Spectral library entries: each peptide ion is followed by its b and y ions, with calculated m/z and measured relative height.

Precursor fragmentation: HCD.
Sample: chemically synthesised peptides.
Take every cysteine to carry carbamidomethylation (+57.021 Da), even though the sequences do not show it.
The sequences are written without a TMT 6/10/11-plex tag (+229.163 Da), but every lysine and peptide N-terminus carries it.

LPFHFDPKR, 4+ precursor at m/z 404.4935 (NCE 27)
175.119(12) y1 / 315.218(100) y3^2 / 343.254(39) b1 / 343.533(6) y6^3 / 362.721(10) b4^2 / 372.732(3) y4^2
436.255(2) b5^2 / 440.307(5) b2 / 446.266(28) y5^2 / 480.952(2) b8^3 / 493.768(23) b6^2 / 514.796(20) y6^2
587.375(41) b3 / 629.430(2) y3 / 636.856(2) y8^2 / 724.434(1) b4

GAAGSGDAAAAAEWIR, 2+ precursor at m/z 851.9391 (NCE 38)
175.119(100) y1 / 287.192(56) b1 / 288.203(19) y2 / 358.229(78) b2 / 429.266(48) b3 / 474.282(65) y3
486.287(26) b4 / 573.319(13) b5 / 603.325(6) y4 / 630.341(7) b6 / 674.362(9) y5 / 708.847(2) y15^2
745.368(76) b7 / 816.405(30) b8 / 887.442(33) b9 / 958.510(91) y9 / 1029.516(19) b11 / 1073.537(4) y10
1100.553(11) b12 / 1130.559(7) y11 / 1217.591(6) y12 / 1229.596(22) b13 / 1274.612(15) y13 / 1345.650(9) y14
1416.687(6) y15

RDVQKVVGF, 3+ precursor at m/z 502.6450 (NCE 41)
166.086(72) y1 / 193.639(13) b1^2 / 223.108(42) y2 / 251.153(74) b2^2 / 300.687(6) b3^2 / 322.176(4) y3
364.716(26) b4^2 / 503.318(11) y7^2 / 543.345(100) b5^2 / 592.879(49) b6^2 / 600.367(34) b3 / 642.414(9) b7^2
670.924(6) b8^2 / 728.425(53) b4 / 778.502(6) y5 / 1005.629(9) y7 / 1120.656(6) y8

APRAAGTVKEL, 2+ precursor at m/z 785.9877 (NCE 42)
301.207(100) b1 / 398.260(4) b2 / 477.290(2) b8^2 / 554.361(28) b3 / 618.402(31) y3 / 625.398(7) b4
635.888(27) y10^2 / 655.919(26) b9^2 / 696.435(5) b5 / 717.471(12) y4 / 720.440(31) b10^2 / 753.457(3) b6
818.518(6) y5 / 854.505(5) b7 / 875.540(15) y6 / 946.577(13) y7 / 953.573(11) b8 / 1017.614(17) y8
1270.768(8) y10

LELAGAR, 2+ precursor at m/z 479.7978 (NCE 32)
175.119(100) y1 / 246.156(2) y2 / 303.178(7) y3 / 343.254(17) b1 / 374.215(7) y4 / 472.297(33) b2
487.299(26) y5 / 585.381(26) b3 / 616.341(24) y6 / 656.418(30) b4 / 713.440(54) b5 / 784.477(41) b6

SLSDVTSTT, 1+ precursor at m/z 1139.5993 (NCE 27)
317.202(9) b1 / 430.286(17) b2 / 517.318(13) b3 / 632.345(100) b4 / 731.414(71) b5 / 823.404(1) y8
832.461(52) b6 / 919.493(34) b7 / 1020.541(35) b8

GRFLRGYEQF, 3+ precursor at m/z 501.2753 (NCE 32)
166.086(41) y1 / 222.150(13) b2^2 / 287.192(5) b1 / 294.145(3) y2 / 295.684(2) b3^2 / 352.226(2) b4^2
430.277(11) b5^2 / 458.788(5) b6^2 / 540.319(5) b7^2 / 604.841(100) b8^2 / 668.870(41) b9^2 / 912.457(5) y7
1059.526(6) y8

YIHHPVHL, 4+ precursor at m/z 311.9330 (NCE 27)
132.102(14) y1 / 233.145(41) y4^2 / 260.817(11) b4^3 / 269.161(49) y2 / 301.674(10) y5^2 / 322.192(5) b3^2
368.229(19) y3 / 370.204(21) y6^2 / 390.721(35) b4^2 / 393.234(100) b1 / 439.248(12) b5^2 / 465.282(21) y4
488.782(17) b6^2 / 506.318(50) b2 / 602.341(5) y5 / 643.377(71) b3 / 780.435(8) b4

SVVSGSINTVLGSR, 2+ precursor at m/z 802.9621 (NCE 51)
175.119(43) y1 / 262.151(6) y2 / 317.202(100) b1 / 319.172(8) y3 / 416.271(57) b2 / 432.257(6) y4
515.339(35) b3 / 531.325(3) y5 / 602.371(19) b4 / 632.373(2) y6 / 659.393(29) b5 / 746.425(41) b6
859.509(4) b7 / 973.552(5) b8

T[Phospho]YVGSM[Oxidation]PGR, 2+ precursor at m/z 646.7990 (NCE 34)
175.119(54) y1 / 232.140(4) y2 / 329.193(74) y3 / 411.184(100) b1 / 563.261(8) y5 / 574.248(10) b2
620.282(43) y6 / 673.316(31) b3 / 730.337(15) b4 / 817.369(8) b5 / 882.414(38) y8 / 964.405(7) b6

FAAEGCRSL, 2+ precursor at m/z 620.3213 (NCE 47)
132.102(19) y1 / 219.134(17) y2 / 375.235(13) y3 / 377.239(88) b1 / 448.276(100) b2 / 511.258(2) b7^2
519.313(90) b3 / 535.266(5) y4 / 592.287(38) y5 / 648.355(48) b4 / 705.377(30) b5 / 721.330(5) y6
792.367(7) y7 / 863.404(12) y8 / 865.408(7) b6

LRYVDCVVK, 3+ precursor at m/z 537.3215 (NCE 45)
250.181(33) b2^2 / 331.713(8) b3^2 / 343.254(15) b1 / 376.276(77) y1 / 381.247(7) b4^2 / 438.761(100) b5^2
475.344(71) y2 / 499.355(10) b2 / 518.776(32) b6^2 / 568.310(5) b7^2 / 574.413(15) y3 / 617.844(2) b8^2
662.419(2) b3 / 734.443(18) y4 / 761.487(5) b4 / 849.470(8) y5 / 876.514(39) b5 / 948.539(4) y6
1036.545(10) b6 / 1111.602(2) y7 / 1135.613(5) b7

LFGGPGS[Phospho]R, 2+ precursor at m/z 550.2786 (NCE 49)
175.119(51) y1 / 343.254(100) b1 / 490.323(40) b2 / 547.344(65) b3 / 604.366(91) b4 / 758.440(3) b6